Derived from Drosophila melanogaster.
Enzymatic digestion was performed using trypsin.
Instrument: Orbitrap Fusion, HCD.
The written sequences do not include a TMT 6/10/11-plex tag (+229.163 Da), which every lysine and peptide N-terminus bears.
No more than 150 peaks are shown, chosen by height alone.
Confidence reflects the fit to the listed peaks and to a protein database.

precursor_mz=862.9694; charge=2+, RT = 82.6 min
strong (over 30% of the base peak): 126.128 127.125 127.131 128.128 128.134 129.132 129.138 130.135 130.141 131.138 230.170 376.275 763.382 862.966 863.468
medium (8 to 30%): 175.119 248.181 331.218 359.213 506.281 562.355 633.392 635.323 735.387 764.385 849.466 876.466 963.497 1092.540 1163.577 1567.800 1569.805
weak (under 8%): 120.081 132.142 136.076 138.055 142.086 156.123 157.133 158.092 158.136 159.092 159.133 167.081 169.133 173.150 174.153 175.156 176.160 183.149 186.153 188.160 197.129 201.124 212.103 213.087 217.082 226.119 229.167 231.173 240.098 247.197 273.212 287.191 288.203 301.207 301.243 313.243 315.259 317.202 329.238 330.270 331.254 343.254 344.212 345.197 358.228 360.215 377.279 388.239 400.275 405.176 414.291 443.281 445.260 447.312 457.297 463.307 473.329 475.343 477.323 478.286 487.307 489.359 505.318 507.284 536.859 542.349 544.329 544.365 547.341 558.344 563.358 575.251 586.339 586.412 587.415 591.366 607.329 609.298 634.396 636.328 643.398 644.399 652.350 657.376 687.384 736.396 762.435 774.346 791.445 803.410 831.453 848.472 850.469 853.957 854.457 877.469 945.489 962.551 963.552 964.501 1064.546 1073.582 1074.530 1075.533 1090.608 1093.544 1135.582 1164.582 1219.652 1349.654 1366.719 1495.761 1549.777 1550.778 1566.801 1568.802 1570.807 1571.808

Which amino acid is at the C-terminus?
Lysine, written K.

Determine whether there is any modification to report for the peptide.
None.

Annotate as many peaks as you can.
- 376.275: y1+
- 562.355: y2+
- 633.392: y3+
- 762.435: y4+
- 849.466: y5+
- 962.551: y6+
- 1090.608: y7+
- 1219.652: y8+
- 1366.719: y9+
- 359.213: b1+
- 506.281: b2+
- 635.323: b3+
- 763.382: b4+
- 876.466: b5+
- 963.497: b6+
- 1092.540: b7+
- 1163.577: b8+
- 1349.654: b9+
- 831.453: y5-H2O+
- 1073.582: y7-NH3+
- 945.489: b6-H2O+
- 1074.530: b7-H2O+
- 331.218: a1+
- 478.286: a2+
- 607.329: a3+
- 735.387: a4+
- 848.472: a5+
- 1064.546: a7+
- 1135.582: a8+
- 853.957: precursor-H2O++
- 862.966: precursor++
- 201.124: internal-IS
- 217.082: internal-SE
- 405.176: internal-FEQ
- 120.081: F immonium
- 159.092: W immonium
- 230.170: whole tag
- 126.128: tag reporter
- 127.125: tag reporter
- 127.131: tag reporter
- 128.128: tag reporter
- 128.134: tag reporter
- 129.132: tag reporter
- 129.138: tag reporter
- 130.135: tag reporter
- 130.141: tag reporter
- 131.138: tag reporter
- 132.142: tag reporter 13C
- 231.173: whole tag 13C
- 360.215: b1+ 13C
- 377.279: y1+ 13C
- 507.284: b2+ 13C
- 563.358: y2+ 13C
- 634.396: y3+ 13C
- 636.328: b3+ 13C
- 736.396: a4+ 13C
- 764.385: b4+ 13C
- 850.469: y5+ 13C
- 854.457: precursor-H2O++ 13C
- 863.468: precursor++ 13C
- 877.469: b5+ 13C
- 963.552: y6+ 13C
- 964.501: b6+ 13C
- 1075.533: b7-H2O+ 13C
- 1093.544: b7+ 13C
- 1164.582: b8+ 13C

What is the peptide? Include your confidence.
EFEQISEAWK (99%)

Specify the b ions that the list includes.
b1, b2, b3, b4, b5, b6, b7, b8 and b9.

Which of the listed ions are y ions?
y1, y2, y3, y4, y5, y6, y7, y8 and y9.

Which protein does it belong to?
SNF4/AMP-activated protein kinase gamma subunit, isoform I (SNF4Agamma, Q0KI34), residues 36 to 45.